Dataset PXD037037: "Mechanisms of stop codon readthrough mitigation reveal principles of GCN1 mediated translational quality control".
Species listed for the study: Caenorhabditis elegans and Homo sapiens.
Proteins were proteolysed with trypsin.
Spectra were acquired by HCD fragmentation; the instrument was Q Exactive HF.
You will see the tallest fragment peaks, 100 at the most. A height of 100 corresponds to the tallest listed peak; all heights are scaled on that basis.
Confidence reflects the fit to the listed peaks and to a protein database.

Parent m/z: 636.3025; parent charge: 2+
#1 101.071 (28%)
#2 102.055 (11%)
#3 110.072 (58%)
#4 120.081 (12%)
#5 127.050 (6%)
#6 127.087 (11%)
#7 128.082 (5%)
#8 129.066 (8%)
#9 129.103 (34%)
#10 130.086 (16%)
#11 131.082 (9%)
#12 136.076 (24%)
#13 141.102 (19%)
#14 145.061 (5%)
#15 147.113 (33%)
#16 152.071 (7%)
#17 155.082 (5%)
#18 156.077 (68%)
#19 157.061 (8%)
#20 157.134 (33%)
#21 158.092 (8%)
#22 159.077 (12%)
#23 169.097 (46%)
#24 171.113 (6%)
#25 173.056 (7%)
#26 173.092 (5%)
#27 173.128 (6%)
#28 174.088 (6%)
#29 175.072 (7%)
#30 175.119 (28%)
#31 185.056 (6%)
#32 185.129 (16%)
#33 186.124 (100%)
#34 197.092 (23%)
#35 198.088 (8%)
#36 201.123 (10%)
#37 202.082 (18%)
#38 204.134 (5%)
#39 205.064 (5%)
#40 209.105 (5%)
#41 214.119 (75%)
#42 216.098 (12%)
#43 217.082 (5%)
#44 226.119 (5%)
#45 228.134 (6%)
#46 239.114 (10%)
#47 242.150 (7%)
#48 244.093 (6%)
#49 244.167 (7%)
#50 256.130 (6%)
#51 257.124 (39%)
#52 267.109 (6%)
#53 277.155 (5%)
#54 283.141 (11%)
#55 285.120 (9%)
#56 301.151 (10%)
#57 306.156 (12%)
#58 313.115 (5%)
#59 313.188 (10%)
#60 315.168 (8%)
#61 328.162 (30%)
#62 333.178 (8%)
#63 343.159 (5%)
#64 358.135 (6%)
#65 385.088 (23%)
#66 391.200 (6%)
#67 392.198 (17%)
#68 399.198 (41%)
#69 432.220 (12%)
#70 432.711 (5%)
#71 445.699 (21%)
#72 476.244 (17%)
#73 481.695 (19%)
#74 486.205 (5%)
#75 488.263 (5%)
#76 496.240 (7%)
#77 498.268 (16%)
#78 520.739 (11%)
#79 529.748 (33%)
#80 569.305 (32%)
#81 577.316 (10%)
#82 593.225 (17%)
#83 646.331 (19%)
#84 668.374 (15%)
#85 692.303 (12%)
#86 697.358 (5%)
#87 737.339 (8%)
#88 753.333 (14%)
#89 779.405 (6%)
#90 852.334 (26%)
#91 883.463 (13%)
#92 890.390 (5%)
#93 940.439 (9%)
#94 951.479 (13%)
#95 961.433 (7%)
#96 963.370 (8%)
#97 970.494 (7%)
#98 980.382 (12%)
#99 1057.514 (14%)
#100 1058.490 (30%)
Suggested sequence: NVPAHC[Carbamidomethyl]SP[Oxidation]AFR, 60% or NVPAH[Oxidation]C[Carbamidomethyl]SPAFR, 30%
The fragments leave the site open.
Protein's organism: Caenorhabditis elegans
Neutral mass: 1270.590 Da
Peak annotations (top candidate): 110.072 is imm(H); 120.081 is imm(F); 158.092 is y1-17; 175.119 is y1; 186.124 is a2; 197.092 is b2-17; 214.119 is b2; 306.156 is int. PAH; 445.699 is y7^2; 488.263 is y4-18; 520.739 is y9-18^2; 529.748 is y9^2; 753.333 is y6; 890.390 is y7; 961.433 is y8; 1058.490 is y9